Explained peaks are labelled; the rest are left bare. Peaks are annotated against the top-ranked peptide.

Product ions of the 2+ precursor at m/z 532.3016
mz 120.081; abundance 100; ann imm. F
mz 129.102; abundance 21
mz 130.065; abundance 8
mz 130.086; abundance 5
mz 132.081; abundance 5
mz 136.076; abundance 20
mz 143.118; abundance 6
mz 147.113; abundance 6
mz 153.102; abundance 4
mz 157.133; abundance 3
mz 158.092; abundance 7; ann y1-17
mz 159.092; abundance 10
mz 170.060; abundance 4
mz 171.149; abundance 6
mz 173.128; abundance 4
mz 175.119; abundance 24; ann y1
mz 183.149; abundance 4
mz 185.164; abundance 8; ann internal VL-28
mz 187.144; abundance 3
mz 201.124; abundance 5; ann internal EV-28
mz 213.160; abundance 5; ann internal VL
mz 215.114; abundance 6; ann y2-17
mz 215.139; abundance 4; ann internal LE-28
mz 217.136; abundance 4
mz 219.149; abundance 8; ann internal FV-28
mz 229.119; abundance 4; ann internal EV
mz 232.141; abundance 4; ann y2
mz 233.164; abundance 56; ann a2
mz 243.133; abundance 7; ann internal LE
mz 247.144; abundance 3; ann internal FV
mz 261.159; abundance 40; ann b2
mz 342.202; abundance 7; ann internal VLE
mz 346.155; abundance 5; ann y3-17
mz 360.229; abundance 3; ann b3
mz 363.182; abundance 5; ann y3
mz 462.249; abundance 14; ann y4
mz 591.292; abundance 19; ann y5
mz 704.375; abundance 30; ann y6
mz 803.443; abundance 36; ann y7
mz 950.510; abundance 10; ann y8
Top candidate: IFVLEVMGR
Certainty: firm
Modified residues: none | Molecular formula: C49H82N12O12S | Monoisotopic mass: 1062.5896 Da | Share of listed intensity explained: 79% | Cleavages seen: 8 of 8 | Neutral mass: 1062.589 Da | Stretches of unproven order: none

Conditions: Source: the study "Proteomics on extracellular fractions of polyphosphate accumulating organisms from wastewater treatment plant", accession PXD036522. Protease for the digest: trypsin. Acquisition: HCD on Q Exactive.